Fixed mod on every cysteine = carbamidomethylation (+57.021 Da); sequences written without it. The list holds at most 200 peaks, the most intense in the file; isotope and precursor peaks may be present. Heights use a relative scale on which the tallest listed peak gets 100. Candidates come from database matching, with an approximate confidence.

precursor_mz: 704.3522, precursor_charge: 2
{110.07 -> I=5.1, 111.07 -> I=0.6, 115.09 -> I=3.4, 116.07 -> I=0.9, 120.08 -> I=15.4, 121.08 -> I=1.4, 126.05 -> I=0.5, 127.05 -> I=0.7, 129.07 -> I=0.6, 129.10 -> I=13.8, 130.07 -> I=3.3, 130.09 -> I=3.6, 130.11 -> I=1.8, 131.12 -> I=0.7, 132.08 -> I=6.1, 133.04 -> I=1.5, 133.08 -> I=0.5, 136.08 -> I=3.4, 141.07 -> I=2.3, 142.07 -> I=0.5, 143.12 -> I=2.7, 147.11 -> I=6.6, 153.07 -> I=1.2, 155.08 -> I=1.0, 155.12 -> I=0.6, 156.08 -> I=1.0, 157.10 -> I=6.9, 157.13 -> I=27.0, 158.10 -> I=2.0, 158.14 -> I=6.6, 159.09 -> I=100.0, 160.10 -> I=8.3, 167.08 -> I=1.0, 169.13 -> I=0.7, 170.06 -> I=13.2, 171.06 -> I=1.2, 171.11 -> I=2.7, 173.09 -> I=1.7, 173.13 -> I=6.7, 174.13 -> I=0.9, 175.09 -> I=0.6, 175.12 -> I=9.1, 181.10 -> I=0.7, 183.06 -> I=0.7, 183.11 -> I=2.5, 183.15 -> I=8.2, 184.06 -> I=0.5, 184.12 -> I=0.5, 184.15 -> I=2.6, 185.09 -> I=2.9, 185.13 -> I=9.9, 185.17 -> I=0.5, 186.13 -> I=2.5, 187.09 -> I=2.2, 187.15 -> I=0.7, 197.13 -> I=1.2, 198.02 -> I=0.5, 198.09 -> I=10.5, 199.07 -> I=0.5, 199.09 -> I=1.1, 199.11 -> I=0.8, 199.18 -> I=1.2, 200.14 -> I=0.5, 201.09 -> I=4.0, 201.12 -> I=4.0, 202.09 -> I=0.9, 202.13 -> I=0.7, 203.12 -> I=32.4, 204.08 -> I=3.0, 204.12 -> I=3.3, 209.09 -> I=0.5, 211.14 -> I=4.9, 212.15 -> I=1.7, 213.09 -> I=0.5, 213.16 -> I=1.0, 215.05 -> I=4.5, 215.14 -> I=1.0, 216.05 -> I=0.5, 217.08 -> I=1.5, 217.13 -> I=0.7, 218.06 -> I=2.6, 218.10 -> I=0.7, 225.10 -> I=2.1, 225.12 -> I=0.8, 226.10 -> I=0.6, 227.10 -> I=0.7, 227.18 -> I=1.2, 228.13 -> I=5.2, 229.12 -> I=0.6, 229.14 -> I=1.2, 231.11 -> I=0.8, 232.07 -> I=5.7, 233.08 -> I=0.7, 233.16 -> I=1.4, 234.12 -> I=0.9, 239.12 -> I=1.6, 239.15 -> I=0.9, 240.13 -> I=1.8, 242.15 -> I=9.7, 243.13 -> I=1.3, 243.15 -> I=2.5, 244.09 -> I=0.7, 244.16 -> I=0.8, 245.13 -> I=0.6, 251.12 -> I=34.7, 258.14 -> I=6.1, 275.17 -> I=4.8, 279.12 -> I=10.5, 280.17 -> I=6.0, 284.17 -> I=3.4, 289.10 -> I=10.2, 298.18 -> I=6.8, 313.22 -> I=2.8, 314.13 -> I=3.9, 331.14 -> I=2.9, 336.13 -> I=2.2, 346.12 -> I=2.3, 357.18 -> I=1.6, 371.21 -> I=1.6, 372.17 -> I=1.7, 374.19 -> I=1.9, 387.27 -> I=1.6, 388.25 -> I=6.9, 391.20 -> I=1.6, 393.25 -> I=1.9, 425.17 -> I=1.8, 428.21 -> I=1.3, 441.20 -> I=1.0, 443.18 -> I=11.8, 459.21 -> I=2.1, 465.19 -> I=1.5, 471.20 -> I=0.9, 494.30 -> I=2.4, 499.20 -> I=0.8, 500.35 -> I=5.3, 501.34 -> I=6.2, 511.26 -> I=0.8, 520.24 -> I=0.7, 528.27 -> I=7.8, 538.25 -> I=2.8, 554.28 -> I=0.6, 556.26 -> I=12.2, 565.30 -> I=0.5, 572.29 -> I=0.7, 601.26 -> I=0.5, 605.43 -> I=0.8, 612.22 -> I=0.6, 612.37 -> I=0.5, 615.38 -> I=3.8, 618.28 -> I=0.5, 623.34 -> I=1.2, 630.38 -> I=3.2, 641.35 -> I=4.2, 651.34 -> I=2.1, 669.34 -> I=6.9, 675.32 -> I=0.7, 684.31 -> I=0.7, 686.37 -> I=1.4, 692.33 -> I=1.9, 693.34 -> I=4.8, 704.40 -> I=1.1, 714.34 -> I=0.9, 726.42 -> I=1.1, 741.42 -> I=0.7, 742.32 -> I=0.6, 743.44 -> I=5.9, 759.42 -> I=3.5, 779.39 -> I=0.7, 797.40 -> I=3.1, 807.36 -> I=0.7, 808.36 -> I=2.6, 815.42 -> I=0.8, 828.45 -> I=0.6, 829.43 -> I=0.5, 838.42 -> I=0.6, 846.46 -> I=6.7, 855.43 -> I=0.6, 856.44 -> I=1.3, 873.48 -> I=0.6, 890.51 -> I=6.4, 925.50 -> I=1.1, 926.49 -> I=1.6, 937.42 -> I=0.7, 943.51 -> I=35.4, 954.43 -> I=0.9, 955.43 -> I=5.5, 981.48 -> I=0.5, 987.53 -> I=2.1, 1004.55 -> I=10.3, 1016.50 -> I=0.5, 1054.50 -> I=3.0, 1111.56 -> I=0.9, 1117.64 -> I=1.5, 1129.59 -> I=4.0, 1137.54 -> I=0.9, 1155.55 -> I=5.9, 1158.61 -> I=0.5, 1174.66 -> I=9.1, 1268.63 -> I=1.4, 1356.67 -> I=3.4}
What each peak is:
ion	m/z
y1 +K	147.11
y2 +Q	275.17
y3 +L	388.25
y4 +L	501.34
y5 +E	630.38
y6 +E	759.42
y7 +S	846.46
y8 +P	943.51
y9 +W	1129.59
y9^2	565.30
b2 +FM	279.12
b3 +W	465.19
y1-18	129.10
y1-17	130.09
y2-17	258.14
y5-18	612.37
y6-18	741.42
y7-18	828.45
y7-17	829.43
y8-18	925.50
y8-17	926.49
a2	251.12
internal-PSE	314.13
internal-SEE	346.12
internal-PSEE	443.18
internal-SEEL	459.21
internal-PSEEL	556.26
internal-PSEELL	669.34
imm(F)	120.08
imm(W)	159.09
imm(F) M+1	121.08
y1-18 M+1	130.11
imm(W) M+1	160.10
Call: FMWPSEELLQK
Match probability: 99%
Competing matches: none
Formula: C66H98N14O18S | Calculated monoisotopic mass: 1406.6904 Da | Precursor error: -0.4 ppm | Precursor neutral mass: 1406.690 Da | Residues the ladder does not order: F1-M2

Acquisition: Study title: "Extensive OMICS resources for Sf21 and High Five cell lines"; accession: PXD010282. Organisms in this study: Spodoptera frugiperda and Trichoplusia ni. Conditions of this sample: strain: Sf21; material: cells; extract: tryptic peptides, high pH reversed-phase prefractionated; method: MaxQuant Andromeda peak list, HCD FTMS. Peptides were produced with trypsin as the protease. Charge deconvolution was applied to those fragments whose charge was readable.